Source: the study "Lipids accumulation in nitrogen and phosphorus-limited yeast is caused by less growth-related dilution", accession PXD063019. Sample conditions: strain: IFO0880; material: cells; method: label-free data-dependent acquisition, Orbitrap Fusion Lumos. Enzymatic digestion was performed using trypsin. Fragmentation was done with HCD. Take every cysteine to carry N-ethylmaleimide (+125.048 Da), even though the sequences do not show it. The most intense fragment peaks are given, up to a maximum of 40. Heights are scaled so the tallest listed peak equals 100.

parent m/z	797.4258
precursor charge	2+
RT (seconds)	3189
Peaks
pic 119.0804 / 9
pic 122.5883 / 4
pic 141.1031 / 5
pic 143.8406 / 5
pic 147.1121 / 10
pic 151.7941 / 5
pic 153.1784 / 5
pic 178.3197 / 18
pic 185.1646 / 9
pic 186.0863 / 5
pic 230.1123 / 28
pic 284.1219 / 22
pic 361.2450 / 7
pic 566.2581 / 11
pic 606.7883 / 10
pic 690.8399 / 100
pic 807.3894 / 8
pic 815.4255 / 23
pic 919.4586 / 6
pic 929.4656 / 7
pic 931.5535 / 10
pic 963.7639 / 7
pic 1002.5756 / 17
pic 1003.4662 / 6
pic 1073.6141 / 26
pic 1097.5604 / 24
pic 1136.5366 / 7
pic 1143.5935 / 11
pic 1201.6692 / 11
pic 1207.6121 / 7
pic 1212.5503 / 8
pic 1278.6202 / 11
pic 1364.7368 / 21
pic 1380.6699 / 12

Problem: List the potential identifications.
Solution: TQYQAAQTELVTLK (very high, 99%)

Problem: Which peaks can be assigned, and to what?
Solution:
147.1121 y1
230.1123 b2
361.2450 y3
1002.5756 y9
1073.6141 y10
1201.6692 y11
1364.7368 y12

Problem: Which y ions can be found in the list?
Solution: y1, y3, y9, y10, y11 and y12.